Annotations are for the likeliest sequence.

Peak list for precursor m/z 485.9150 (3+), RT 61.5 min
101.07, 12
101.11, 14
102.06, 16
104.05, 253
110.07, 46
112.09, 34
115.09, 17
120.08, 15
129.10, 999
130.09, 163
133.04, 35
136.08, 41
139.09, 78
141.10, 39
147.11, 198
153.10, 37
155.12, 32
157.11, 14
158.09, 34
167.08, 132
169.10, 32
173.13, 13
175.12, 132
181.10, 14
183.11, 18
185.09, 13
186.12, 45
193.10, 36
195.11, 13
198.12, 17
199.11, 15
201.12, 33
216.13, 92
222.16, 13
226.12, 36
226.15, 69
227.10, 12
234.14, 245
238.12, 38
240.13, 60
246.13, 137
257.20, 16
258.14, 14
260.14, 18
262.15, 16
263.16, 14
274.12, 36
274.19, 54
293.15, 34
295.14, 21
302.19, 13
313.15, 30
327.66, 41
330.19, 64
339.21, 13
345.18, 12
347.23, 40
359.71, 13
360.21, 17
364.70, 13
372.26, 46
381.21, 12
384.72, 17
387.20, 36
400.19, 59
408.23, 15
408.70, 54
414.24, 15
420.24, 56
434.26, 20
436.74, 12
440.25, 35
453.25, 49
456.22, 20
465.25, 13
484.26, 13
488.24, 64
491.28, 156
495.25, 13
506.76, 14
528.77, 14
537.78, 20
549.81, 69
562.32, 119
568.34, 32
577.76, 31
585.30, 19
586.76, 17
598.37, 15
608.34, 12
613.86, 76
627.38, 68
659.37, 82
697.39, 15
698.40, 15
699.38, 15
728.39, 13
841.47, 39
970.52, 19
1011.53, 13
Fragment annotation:
mz,ion
147.11,y1+
234.14,y2+
347.23,y3+
434.26,y4+
491.28,y5+
562.32,y6+
659.37,y7+
330.19,y7++
260.14,b2+
129.10,y1-H2O+
130.09,y1-NH3+
216.13,y2-H2O+
728.39,y8-H3PO4+
364.70,y8-H3PO4++
970.52,y10-H3PO4+
549.81,y11-H3PO4++
613.86,y12-H3PO4++
699.38,b6-H3PO4+
1011.53,b10-H3PO4+
453.25,precursor-H3PO4+++
226.12,PAG internal
240.13,GSI-H2O internal
258.14,GSI internal
313.15,PAGS internal
345.18,GSIS internal
101.11,immonium K
102.06,immonium E
104.05,immonium M
Plausible peptides: {"MKKELS(ph)PAGSISK": "99%"}
Chemical formula: C59H107N16O22PS; Theoretical neutral mass: 1454.7204 Da; Precursor error: +1.9 ppm; Matched intensity: 56%; Taxon: Homo sapiens; Measured neutral mass: 1454.723 Da

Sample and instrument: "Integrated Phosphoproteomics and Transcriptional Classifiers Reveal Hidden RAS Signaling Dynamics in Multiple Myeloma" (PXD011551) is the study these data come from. Source organism: Homo sapiens. Conditions of this sample: health: multiple myeloma; strain: AMO-1; extract: phosphopeptide enrichment (Fe3+-IMAC). Peptides were generated by digestion with trypsin. Spectra from Q Exactive Plus, fragmentation method HCD.